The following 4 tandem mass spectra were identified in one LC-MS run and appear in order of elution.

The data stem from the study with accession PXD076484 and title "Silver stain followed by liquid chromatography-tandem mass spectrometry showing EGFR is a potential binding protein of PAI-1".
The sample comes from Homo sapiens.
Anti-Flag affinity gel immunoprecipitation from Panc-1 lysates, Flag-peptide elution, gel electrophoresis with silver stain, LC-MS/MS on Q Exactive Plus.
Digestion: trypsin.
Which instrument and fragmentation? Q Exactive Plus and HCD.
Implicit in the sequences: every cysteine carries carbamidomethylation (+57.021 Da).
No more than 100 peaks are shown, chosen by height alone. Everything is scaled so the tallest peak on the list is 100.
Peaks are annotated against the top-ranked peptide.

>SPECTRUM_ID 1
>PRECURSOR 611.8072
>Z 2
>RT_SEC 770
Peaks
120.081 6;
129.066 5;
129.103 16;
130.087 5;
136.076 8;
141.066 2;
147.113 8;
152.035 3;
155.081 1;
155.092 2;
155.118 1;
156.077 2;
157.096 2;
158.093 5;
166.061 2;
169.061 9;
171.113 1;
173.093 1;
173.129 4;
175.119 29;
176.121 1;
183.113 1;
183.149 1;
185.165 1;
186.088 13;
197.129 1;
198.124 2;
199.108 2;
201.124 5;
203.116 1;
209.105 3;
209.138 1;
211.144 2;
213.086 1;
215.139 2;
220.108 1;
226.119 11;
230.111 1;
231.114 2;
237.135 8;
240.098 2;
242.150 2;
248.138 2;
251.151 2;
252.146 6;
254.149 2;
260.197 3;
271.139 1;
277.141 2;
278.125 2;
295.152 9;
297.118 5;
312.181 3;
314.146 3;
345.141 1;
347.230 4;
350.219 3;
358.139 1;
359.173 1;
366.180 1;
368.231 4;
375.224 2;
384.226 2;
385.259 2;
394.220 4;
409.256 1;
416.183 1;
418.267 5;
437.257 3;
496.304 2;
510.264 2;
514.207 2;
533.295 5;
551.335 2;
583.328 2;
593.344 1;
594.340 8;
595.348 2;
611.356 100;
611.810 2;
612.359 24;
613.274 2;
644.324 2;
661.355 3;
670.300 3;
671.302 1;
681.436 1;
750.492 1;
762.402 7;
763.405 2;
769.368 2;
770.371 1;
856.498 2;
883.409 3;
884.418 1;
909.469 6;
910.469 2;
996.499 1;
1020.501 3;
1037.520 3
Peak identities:
y1+: 147.113
y2+: 260.197
y3+: 347.230
y4+: 418.267
y5+: 533.295
y6+: 661.355
y7+: 762.402
y8+: 909.469
y9+: 1037.520
b2+: 186.088
b3+: 314.146
y1-H2O+: 129.103
y1-NH3+: 130.087
y6-NH3+: 644.324
y9-NH3+: 1020.501
y9-H2O++: 510.264
b2-NH3+: 169.061
b3-NH3+: 297.118
a2+: 158.093
prec++: 611.810
internal-TQD: 345.141
F immonium: 120.081
y7+ M+1: 763.405
y8+ M+1: 910.469
Interpretation: GQQFTQDASLK
Match probability: 99%
From protein: Neutral cholesterol ester hydrolase 1 (NCEH1, Q6PIU2); Species: Homo sapiens; Neutral mass: 1221.600 Da

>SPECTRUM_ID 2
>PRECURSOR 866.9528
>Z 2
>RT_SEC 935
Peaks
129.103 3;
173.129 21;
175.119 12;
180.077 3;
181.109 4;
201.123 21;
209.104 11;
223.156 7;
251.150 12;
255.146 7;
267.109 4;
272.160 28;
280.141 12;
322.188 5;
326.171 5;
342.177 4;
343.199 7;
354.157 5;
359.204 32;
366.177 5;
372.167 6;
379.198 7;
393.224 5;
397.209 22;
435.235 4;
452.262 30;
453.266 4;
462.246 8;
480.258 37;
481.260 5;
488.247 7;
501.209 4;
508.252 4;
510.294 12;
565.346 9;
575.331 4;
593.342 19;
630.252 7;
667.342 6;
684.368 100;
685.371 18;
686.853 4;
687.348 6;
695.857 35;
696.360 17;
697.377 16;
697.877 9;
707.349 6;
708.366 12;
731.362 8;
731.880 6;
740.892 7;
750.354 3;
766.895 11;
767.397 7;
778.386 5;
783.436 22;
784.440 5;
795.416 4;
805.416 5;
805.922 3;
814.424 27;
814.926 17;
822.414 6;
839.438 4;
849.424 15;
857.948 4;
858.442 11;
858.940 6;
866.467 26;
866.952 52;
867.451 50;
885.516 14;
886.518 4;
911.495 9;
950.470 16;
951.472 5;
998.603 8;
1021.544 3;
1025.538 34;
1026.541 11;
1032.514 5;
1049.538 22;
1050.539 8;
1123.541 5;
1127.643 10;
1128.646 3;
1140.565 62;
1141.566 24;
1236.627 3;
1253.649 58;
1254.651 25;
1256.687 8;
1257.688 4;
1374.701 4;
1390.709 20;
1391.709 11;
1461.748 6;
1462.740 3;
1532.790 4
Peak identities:
y1+: 175.119
y3+: 359.204
y4+: 488.247
y6+: 684.368
y7+: 783.436
y8+: 911.495
y9+: 1025.538
y10+: 1140.565
y11+: 1253.649
y12+: 1390.709
y12++: 695.857
y14+: 1532.790
y14++: 766.895
b2+: 201.123
b3+: 272.160
b4+: 343.199
b5+: 480.258
b6+: 593.342
b7+: 708.366
b8+: 822.414
b9+: 950.470
b10+: 1049.538
b13+: 1374.701
y2-NH3+: 255.146
y3-NH3+: 342.177
y6-NH3+: 667.342
y10-NH3+: 1123.541
y11-NH3+: 1236.627
y12-H2O++: 686.853
y12-NH3++: 687.348
y15-H2O++: 814.424
b5-H2O+: 462.246
b6-H2O+: 575.331
b10-NH3+: 1032.514
a2+: 173.129
a5+: 452.262
a6+: 565.346
a10+: 1021.544
prec-H2O++: 857.948
prec-NH3++: 858.442
prec++: 866.952
internal-AH-CO: 181.109
internal-AH: 209.104
internal-HL-CO: 223.156
internal-HL: 251.150
internal-AAH: 280.141
internal-AHL: 322.188
internal-PVE: 326.171
internal-HLD: 366.177
internal-IAAH: 393.224
a5+ M+1: 453.266
b5+ M+1: 481.260
y6+ M+1: 685.371
y12++ M+1: 696.360
y14++ M+1: 767.397
y7+ M+1: 784.440
y15-H2O++ M+1: 814.926
prec-NH3++ M+1: 858.940
prec++ M+1: 867.451
b9+ M+1: 951.472
y9+ M+1: 1026.541
b10+ M+1: 1050.539
y10+ M+1: 1141.566
y11+ M+1: 1254.651
y12+ M+1: 1391.709
Interpretation: SIAAHLDNQVPVESPR
Match probability: 99%
From protein: Small ribosomal subunit protein mS29 (DAP3, P51398); Species: Homo sapiens; Neutral mass: 1731.891 Da

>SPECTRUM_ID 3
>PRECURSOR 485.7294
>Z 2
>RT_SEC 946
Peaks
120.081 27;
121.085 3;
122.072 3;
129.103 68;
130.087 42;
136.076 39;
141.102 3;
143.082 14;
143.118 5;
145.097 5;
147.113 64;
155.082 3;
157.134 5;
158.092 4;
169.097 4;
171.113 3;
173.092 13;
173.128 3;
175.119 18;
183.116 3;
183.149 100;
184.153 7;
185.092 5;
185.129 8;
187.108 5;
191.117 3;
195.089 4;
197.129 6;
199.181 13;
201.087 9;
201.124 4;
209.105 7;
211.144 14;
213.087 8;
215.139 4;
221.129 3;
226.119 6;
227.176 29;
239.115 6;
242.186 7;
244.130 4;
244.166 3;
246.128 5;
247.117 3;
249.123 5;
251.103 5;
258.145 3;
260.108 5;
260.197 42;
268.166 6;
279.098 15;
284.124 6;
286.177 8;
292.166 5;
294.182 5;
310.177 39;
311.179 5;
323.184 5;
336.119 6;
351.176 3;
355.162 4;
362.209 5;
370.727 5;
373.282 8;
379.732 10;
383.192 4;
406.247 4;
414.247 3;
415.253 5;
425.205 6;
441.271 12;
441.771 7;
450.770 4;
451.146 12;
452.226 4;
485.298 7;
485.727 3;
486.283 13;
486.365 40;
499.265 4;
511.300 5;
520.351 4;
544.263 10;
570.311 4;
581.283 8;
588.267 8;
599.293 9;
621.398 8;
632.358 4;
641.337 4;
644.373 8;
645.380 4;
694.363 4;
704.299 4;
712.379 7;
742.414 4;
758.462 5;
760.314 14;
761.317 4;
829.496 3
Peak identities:
y1+: 147.113
y2+: 310.177
y3+: 425.205
y4+: 588.267
y6+: 760.314
b2+: 211.144
b3+: 268.166
b4+: 383.192
y1-H2O+: 129.103
y1-NH3+: 130.087
y2-H2O+: 292.166
a2+: 183.149
prec++: 485.727
internal-GDY: 336.119
internal-GDYD: 451.146
Y immonium: 136.076
a2+ M+1: 184.153
y2+ M+1: 311.179
y6+ M+1: 761.317
Interpretation: [+26.0157]-ALGDYDYK
Match probability: 90%
From protein: Protein phosphatase 1B (PPM1B, O75688); Species: Homo sapiens; Neutral mass: 969.444 Da

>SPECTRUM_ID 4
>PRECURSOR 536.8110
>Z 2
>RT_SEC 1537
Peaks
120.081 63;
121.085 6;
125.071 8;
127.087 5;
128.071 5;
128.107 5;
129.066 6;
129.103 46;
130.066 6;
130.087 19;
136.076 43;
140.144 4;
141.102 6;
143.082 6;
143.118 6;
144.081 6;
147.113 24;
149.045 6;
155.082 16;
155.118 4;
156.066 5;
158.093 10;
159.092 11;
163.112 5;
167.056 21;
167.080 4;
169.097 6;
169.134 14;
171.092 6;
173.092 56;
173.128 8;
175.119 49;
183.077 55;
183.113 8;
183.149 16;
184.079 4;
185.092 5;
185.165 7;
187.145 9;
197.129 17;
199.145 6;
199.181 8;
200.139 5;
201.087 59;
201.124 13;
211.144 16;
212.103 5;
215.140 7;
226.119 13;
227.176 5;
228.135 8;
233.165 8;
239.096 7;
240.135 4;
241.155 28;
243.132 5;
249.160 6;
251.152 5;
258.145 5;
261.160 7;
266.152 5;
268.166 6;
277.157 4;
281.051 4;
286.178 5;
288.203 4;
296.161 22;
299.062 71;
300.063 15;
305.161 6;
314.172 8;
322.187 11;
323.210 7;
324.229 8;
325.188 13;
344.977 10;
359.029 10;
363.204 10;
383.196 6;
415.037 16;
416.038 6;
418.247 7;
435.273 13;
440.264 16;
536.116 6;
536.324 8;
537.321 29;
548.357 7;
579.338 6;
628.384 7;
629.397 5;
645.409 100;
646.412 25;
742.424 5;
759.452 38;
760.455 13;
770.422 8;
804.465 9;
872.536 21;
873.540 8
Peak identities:
y1+: 175.119
y2+: 322.187
y3+: 435.273
y4+: 548.357
y5+: 645.409
y5++: 323.210
y6+: 759.452
y7+: 872.536
b2+: 201.087
b3+: 314.172
y1-NH3+: 158.093
y2-NH3+: 305.161
y3-NH3+: 418.247
y5-NH3+: 628.384
y6-NH3+: 742.424
b2-H2O+: 183.077
b3-H2O+: 296.161
a2+: 173.092
a3+: 286.178
internal-SL-CO: 173.128
internal-SL-H2O: 183.113
internal-PI-CO: 183.149
internal-IL-CO: 199.181
internal-LN-CO: 200.139
internal-SL: 201.124
internal-PI: 211.144
internal-NP: 212.103
internal-IL: 227.176
internal-LN: 228.135
internal-LF-CO: 233.165
internal-LF: 261.160
internal-PIL: 324.229
internal-LNP: 325.188
F immonium: 120.081
F immonium M+1: 121.085
b2-H2O+ M+1: 184.079
y5+ M+1: 646.412
y6+ M+1: 760.455
y7+ M+1: 873.540
Interpretation: [+26.0157]-SSLNPILFR
Match probability: 85%
From protein: Dolichyl-diphosphooligosaccharide--protein glycosyltransferase 48 kDa subunit (DDOST, P39656); Species: Homo sapiens; Neutral mass: 1071.607 Da